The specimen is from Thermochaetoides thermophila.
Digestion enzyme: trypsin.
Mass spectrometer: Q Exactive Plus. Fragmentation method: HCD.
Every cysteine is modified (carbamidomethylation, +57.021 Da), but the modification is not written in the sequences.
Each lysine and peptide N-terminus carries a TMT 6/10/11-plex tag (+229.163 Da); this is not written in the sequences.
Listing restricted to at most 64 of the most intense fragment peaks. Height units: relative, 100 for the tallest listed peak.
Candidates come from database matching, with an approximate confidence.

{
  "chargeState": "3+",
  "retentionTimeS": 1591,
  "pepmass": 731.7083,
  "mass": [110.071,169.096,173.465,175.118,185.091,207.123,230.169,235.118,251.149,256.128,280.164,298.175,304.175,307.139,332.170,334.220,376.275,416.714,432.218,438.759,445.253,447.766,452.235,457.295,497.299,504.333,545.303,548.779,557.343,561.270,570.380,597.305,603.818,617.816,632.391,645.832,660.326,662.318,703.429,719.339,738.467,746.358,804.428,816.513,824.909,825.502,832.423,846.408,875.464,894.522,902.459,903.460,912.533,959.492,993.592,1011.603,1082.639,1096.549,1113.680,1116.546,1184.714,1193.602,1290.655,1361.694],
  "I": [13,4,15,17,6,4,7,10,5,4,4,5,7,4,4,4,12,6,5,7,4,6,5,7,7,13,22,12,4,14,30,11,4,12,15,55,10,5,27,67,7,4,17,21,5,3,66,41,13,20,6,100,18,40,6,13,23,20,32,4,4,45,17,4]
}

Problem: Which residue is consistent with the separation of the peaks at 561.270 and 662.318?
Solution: The spacing comes out at 101.048. That corresponds to threonine (T), residue mass 101.048.

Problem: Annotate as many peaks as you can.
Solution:
ion	m/z
y1 +R	175.118
y4 +AAD	432.218
y5 +I	545.303
y6 +D	660.326
y7 +W	846.408
y8 +L	959.492
y9 +H	1096.549
y9^2+	548.779
y10 +P	1193.602
y10^2+	597.305
y11 +P	1290.655
y11^2+	645.832
y12 +A	1361.694
b3 +ESD	561.270
b4 +T	662.318
b5 +G	719.339
b6 +L	832.423
b7 +A	903.460
b10^2+ +PPH	617.816
b13^2+ +LWD	824.909
a6	804.428
a7	875.464
internal AP	169.096
internal PH-CO	207.123
internal PH	235.118
internal HL	251.149
internal PPH	332.170
internal PPHL	445.253
internal PPHLWD	746.358
Imm-H	110.071
tag ion	230.169

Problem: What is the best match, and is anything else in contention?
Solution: ESDTGLAPPHLWDIAADR, probability 99%